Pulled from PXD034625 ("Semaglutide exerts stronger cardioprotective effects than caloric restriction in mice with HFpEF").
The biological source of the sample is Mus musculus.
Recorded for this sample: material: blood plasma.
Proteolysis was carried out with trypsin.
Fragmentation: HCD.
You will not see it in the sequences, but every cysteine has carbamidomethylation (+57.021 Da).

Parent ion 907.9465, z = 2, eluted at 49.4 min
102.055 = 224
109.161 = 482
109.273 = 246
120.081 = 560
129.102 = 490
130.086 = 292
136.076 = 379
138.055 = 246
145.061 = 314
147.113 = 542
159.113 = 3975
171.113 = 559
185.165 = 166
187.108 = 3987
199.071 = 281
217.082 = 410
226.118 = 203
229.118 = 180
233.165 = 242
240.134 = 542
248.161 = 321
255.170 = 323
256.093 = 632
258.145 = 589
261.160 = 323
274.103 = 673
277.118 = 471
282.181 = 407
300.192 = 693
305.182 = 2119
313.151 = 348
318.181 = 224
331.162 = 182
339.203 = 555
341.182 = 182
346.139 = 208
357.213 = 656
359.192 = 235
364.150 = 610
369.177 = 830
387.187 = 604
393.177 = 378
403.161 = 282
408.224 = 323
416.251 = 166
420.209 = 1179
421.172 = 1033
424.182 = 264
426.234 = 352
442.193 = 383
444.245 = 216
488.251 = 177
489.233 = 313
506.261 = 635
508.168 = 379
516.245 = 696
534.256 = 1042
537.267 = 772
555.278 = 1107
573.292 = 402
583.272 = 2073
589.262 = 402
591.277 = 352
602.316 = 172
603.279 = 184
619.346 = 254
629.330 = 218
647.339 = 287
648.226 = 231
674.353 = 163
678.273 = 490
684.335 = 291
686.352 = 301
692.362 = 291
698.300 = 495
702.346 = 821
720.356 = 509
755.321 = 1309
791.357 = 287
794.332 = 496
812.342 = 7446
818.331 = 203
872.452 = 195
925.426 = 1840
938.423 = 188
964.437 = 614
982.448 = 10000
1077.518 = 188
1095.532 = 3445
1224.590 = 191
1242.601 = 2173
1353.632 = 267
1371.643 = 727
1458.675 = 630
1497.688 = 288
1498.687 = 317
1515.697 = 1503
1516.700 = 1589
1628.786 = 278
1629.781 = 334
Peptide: SVIGSEFIGIGGDYDGTK
Reliability: 0.99
Molecular formula: C80H123N19O29; Monoisotopic mass: 1813.8734 Da; Intensity explained: 83%; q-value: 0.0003; Source protein: Dipeptidase 2 (Dpep2, Q8C255); Position in protein: 341-358; Residues the ladder does not order: S1-V2
Peak annotations: [(982.45, "y10"), (812.34, "y8"), (187.11, "b2"), (159.11, "a2"), (1095.53, "y11"), (1242.60, "y12"), (305.18, "y3"), (583.27, "y5"), (925.43, "y9"), (1516.70, "y15 13C"), (1515.70, "y15"), (755.32, "y7"), (420.21, "y4"), (555.28, "b6-18"), (421.17, "internal-GSEF"), (702.35, "b7-18"), (1371.64, "y13"), (300.19, "b3"), (274.10, "internal-GSE"), (357.21, "b4"), (256.09, "internal-GSE-18"), (1458.68, "y14"), (964.44, "y10-18"), (364.15, "internal-SEF"), (387.19, "internal-IGSE"), (258.15, "internal-IGS"), (120.08, "F immonium"), (171.11, "internal-IG"), (339.20, "b4-18"), (240.13, "internal-IGS-18"), (147.11, "y1"), (720.36, "b7"), (794.33, "y8-18"), (698.30, "y6"), (129.10, "y1-18"), (277.12, "internal-EF"), (217.08, "internal-SE"), (282.18, "b3-18"), (573.29, "b6"), (136.08, "Y immonium"), (426.23, "b5-18"), (1629.78, "y16 13C"), (261.16, "internal-FI"), (248.16, "y2"), (1498.69, "y15-18 13C"), (145.06, "internal-GS"), (130.09, "y1-17"), (692.36, "a7"), (1497.69, "y15-18"), (199.07, "internal-SE-18"), (1628.79, "y16"), (1353.63, "y13-18"), (233.17, "internal-FI-28"), (102.06, "E immonium"), (318.18, "internal-FIG"), (444.25, "b5"), (346.14, "internal-SEF-18"), (872.45, "b9-18"), (1224.59, "y12-18"), (1077.52, "y11-18"), (416.25, "a5")]